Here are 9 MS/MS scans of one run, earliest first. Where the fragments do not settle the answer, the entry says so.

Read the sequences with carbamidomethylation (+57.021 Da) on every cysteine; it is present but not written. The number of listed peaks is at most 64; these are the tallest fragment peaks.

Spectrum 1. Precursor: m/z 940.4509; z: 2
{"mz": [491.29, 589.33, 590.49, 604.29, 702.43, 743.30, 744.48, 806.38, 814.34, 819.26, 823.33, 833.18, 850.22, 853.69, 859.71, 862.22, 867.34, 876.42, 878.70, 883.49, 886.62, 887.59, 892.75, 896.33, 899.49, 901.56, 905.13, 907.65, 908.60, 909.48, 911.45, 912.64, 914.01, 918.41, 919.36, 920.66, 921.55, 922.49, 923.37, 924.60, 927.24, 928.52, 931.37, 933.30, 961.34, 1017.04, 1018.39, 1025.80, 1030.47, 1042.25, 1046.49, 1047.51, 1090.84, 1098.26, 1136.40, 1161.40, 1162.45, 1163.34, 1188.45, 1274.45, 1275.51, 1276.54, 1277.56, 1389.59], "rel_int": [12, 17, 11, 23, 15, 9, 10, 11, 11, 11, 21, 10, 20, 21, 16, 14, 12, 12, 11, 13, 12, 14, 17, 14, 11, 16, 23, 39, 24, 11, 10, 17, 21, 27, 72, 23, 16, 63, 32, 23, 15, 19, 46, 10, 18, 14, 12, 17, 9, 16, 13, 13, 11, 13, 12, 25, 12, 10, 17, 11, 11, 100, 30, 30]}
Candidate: FSQQLNN(deam)QGCLSQQVK (moderate, 65%); or FSQQLN(deam)NQGCLSQQVK (very weak, 30%)
Identified fragments (top candidate): y5 = 589.33, y6 = 702.43, y8 = 919.36, y9 = 1047.51, y10 = 1162.45, y11 = 1276.54, y12 = 1389.59, y14 2+ = 823.33, b4 = 491.29, b5 = 604.29, b7 = 833.18, b8 = 961.34, b9 = 1018.39, y9-NH3 = 1030.47, b10-NH3 = 1161.40, b11-NH3 = 1274.45, precursor-H2O 2+ = 931.37, y10 isotope = 1163.34, b11-NH3 isotope = 1275.51, y11 isotope = 1277.56

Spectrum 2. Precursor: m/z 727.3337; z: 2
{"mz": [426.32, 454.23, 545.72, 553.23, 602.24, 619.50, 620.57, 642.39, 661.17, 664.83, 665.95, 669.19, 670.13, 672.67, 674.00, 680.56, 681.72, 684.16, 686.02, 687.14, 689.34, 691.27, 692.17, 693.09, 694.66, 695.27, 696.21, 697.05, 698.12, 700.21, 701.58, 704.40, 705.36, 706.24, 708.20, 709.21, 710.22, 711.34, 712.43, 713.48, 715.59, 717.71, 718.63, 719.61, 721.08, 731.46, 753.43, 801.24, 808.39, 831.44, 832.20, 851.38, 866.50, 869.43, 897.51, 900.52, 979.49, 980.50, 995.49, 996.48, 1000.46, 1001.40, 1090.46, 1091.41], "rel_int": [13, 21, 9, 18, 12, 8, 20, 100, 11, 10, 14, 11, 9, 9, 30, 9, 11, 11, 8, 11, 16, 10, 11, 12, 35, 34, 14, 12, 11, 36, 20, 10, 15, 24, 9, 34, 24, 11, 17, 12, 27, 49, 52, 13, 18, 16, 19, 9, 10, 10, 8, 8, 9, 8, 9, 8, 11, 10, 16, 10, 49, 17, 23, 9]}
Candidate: DDNIEITVGSDM(ox)K with an M+1 precursor (strong, 95%)
Elemental formula: C58H97N15O26S
Theoretical neutral mass: 1451.6450 Da
Bond coverage: 5 of 12
Order taken from the database: D1-I4, G9-K13
Identified fragments: y5 = 553.23, y7 = 753.43, y8 = 866.50, y9 = 995.49, b6 = 700.21, b7 = 801.24, b8 = 900.52, precursor-H2O 2+ = 717.71, precursor-NH3 2+ = 718.63, y9 isotope = 996.48

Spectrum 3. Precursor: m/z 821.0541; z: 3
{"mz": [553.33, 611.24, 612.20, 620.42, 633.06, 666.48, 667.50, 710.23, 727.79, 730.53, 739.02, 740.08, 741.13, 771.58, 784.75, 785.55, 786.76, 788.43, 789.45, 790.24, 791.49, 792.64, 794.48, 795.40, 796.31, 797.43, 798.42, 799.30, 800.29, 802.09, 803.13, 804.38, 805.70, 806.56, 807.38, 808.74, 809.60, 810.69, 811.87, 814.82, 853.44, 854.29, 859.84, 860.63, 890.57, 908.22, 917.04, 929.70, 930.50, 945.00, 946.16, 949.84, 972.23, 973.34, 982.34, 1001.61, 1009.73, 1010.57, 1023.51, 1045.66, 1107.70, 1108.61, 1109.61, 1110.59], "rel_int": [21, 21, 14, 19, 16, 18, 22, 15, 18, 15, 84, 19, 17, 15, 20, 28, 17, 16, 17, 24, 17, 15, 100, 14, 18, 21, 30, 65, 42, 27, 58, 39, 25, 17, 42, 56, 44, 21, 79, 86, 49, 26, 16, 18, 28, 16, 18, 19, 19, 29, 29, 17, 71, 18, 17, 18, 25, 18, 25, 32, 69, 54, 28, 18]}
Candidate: QNQFYEAQVIKQENESGYER with an M+1 precursor (very strong, 98%)
Elemental formula: C106H158N30O38
Theoretical neutral mass: 2459.1353 Da
Bond coverage: 4 of 19
Order taken from the database: Q1-Q3, E6-I10, K11-R20
Identified fragments: y10 2+ = 620.42, y15 2+ = 890.57, y16 2+ = 972.23, y17 2+ = 1045.66, y5 or b10 2+ = 611.24, precursor-H2O 3+ = 814.82

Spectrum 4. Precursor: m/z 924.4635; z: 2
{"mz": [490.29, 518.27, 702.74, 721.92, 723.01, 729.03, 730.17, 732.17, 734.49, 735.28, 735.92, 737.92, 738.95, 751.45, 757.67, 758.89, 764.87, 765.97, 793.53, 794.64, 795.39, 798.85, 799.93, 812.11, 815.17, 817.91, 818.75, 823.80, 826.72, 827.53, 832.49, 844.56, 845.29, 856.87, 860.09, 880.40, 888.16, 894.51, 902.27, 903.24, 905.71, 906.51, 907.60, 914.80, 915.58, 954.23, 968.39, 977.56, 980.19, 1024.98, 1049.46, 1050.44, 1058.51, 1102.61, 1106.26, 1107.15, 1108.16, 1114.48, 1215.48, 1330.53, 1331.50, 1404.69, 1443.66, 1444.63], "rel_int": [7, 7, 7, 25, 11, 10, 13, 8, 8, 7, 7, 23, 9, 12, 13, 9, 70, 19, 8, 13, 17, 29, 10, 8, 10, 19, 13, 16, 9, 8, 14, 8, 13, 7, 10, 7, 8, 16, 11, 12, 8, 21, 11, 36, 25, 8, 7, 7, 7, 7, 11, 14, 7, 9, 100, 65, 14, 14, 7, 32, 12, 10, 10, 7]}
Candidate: AIGYLN(deam)TGYQTQLNYK (moderate, 65%)
Identified fragments: y7 = 894.51, y9 = 1114.48, y10 = 1215.48, y11 = 1330.53, y12 = 1443.66, y14 2+ = 832.49, b5 = 518.27, b7 = 734.49, b9 = 954.23, a5 = 490.29, y11 isotope = 1331.50, y12 isotope = 1444.63

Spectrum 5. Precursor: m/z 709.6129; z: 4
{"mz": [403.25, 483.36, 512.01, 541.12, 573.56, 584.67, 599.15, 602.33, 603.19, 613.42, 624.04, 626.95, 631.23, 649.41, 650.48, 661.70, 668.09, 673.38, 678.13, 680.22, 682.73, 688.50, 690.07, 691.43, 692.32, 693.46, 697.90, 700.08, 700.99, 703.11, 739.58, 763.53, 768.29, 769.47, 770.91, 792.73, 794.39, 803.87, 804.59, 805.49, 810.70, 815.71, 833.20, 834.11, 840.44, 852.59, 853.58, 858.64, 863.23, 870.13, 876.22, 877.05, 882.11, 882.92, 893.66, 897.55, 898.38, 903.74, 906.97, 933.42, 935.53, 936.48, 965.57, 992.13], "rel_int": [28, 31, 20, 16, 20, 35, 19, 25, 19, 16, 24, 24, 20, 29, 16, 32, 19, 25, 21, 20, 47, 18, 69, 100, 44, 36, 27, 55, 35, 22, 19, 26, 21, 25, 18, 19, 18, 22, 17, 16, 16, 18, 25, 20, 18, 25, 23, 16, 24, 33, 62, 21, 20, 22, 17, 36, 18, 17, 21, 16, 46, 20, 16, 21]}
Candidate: no peptide assigned

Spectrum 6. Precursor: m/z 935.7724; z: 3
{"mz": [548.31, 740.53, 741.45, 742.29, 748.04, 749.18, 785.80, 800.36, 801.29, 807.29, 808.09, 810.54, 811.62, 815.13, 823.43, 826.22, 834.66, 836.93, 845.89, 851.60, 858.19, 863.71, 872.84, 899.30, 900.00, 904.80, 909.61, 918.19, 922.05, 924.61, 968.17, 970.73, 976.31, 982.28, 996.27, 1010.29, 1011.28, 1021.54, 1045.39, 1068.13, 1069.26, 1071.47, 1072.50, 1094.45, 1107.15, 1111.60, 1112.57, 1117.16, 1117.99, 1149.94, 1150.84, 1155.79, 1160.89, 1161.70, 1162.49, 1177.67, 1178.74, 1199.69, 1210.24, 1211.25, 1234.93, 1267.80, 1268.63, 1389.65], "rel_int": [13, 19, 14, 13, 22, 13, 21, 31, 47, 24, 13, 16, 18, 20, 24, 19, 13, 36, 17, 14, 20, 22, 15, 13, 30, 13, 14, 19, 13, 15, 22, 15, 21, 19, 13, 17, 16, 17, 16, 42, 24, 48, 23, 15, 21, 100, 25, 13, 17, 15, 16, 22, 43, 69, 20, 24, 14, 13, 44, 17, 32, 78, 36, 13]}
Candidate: NGVNVVSGPVFDSDFDGRYDSSETLK with an M+1 precursor (strong, 90%)
Elemental formula: C121H182N32O45
Theoretical neutral mass: 2803.2937 Da
Bond coverage: 6 of 25
Order taken from the database: N1-V3, N4-V5, G8-D12, S13-D20, S21-K26
Identified fragments: y14 2+ = 810.54, y19 2+ = 1068.13, y20 2+ = 1111.60, y21 2+ = 1160.89, y23 2+ = 1267.80, b20 2+ = 1071.47

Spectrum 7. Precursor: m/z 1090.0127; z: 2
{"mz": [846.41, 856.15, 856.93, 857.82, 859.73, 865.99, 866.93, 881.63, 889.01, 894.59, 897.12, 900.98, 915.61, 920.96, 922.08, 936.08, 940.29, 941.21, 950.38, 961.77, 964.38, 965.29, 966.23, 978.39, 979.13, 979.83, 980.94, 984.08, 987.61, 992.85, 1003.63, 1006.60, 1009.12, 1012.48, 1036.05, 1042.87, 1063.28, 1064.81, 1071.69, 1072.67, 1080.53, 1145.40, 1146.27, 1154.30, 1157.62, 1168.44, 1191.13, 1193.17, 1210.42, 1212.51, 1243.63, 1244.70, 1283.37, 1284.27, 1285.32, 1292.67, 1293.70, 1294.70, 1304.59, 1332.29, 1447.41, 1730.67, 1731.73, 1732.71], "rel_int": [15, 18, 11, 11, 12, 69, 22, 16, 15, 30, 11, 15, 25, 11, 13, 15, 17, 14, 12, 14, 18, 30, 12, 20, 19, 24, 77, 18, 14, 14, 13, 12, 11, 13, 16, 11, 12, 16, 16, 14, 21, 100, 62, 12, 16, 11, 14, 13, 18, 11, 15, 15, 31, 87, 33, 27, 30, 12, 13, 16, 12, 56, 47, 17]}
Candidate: AYNVPQDFYSFNSEEIVR with an M+1 precursor (weak, 45%)
Identified fragments: y7 = 846.41, y10 = 1243.63, y14 = 1730.67, y14 2+ = 865.99, y15 2+ = 915.61, b10-NH3 = 1168.44, y14 isotope = 1731.73

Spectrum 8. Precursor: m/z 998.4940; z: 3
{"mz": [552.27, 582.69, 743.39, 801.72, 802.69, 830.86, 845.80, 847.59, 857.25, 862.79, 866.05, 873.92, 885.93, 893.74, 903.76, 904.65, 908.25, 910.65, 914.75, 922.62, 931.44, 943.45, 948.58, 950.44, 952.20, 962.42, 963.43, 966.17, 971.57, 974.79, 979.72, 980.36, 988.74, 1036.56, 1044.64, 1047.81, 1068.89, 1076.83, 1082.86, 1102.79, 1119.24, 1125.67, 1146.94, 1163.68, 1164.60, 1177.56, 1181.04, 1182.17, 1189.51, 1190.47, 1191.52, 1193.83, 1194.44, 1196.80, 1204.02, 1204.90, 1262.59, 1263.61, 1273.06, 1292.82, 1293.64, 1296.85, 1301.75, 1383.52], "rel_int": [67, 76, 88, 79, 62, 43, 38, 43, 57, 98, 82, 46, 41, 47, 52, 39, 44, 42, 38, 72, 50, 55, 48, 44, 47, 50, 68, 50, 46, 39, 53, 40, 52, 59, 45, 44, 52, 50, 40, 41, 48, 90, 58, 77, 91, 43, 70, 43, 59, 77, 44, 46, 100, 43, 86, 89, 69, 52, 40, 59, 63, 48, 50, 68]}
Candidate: NIYYETDHILPHGFCYIIPSNLQGK with an M+1 precursor (moderate, 75%)
Identified fragments: y7 = 743.39, y11 = 1292.82, y15 2+ = 866.05, y18 2+ = 1047.81, y22 2+ = 1301.75, y23 2+ = 1383.52, b8 = 1036.56, b10 = 1262.59, b18 2+ = 1125.67, y16 2+ or y23 3+ = 922.62, b10 isotope = 1263.61

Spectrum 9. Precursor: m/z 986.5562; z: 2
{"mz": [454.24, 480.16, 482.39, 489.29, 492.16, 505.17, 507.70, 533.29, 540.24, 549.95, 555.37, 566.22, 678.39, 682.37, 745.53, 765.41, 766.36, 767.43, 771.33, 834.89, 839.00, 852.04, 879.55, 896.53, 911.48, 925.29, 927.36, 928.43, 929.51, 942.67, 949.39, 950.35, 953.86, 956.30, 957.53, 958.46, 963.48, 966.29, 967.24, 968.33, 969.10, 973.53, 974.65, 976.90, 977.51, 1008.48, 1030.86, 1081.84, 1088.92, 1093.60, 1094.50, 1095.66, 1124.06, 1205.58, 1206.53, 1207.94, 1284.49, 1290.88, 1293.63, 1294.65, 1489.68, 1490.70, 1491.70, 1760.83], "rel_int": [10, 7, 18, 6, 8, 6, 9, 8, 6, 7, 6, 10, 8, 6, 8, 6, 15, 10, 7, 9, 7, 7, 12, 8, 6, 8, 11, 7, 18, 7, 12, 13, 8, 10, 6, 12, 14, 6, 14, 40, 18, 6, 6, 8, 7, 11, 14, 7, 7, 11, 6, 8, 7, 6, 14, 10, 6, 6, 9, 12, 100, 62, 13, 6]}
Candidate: LPTGLPVSLLTLYLDNNK with an M+1 precursor (weak, 40%)
Identified fragments: y6 = 766.36, y7 = 879.55, y9 = 1093.60, y10 = 1206.53, y11 = 1293.63, y13 = 1489.68, y13 2+ = 745.53, y16 = 1760.83, y17 2+ = 929.51, b5 = 482.39, b7 = 678.39, b8 = 765.41, b12 = 1205.58, y8-NH3 = 963.48, b10-H2O = 973.53, a5 = 454.24, y9 isotope = 1094.50, y13 isotope = 1490.70

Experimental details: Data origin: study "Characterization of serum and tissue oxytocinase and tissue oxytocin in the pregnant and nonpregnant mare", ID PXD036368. Material from Equus caballus was analysed. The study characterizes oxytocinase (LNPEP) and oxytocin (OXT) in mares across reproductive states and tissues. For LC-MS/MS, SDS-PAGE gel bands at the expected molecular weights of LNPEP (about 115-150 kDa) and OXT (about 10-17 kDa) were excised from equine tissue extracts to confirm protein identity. The proteins had been digested by trypsin. Analysis was carried out on Orbitrap Fusion. Fragment masses are of low resolution, good to about 0.5 m/z.